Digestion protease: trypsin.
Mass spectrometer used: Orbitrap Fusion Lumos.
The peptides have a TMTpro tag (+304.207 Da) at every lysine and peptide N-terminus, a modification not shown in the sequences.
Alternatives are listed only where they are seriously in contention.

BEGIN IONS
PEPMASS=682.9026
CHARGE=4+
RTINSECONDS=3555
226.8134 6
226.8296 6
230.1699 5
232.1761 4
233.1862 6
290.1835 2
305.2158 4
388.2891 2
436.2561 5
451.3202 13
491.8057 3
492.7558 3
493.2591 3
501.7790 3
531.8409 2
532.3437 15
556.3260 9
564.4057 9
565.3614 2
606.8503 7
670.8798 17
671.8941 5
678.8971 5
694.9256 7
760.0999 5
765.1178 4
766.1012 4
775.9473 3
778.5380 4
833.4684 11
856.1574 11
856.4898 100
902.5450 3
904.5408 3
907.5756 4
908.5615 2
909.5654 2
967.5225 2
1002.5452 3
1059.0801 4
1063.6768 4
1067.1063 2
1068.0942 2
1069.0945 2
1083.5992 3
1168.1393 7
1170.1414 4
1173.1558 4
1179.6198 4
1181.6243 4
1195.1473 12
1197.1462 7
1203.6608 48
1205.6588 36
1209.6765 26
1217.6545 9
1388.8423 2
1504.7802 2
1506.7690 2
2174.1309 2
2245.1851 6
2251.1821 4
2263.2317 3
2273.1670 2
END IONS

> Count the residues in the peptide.
It has 15 residues.

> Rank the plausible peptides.
MNKETQPIDRETLLK
Estimated probability: 0.99

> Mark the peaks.
451.3202: y(1), 564.4057: y(2), 778.5380: y(4), 907.5756: y(5), 1063.6768: y(6), 532.3437: y(6)(2+), 1388.8423: y(9), 694.9256: y(9)(2+), 765.1178: y(14)(3+), 436.2561: b(1), 491.8057: b(3)(2+), 556.3260: b(4)(2+), 606.8503: b(5)(2+), 670.8798: b(6)(2+), 775.9473: b(8)(2+), 833.4684: b(9)(2+), 760.0999: b(14)(3+), 967.5225: b(11)-NH3(2+), 305.2158: cleaved tag

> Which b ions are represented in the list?
b1, b3, b4, b5, b6, b8, b9 and b14.

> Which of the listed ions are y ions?
y1, y2, y4, y5, y6, y9 and y14.

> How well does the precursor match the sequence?
A theoretical m/z of 682.9016 puts the error at +1.4 ppm.

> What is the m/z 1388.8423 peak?
What appears at m/z 1388.8423 is y(9), namely the last 9 residues (PIDRETLLK), charge 1+.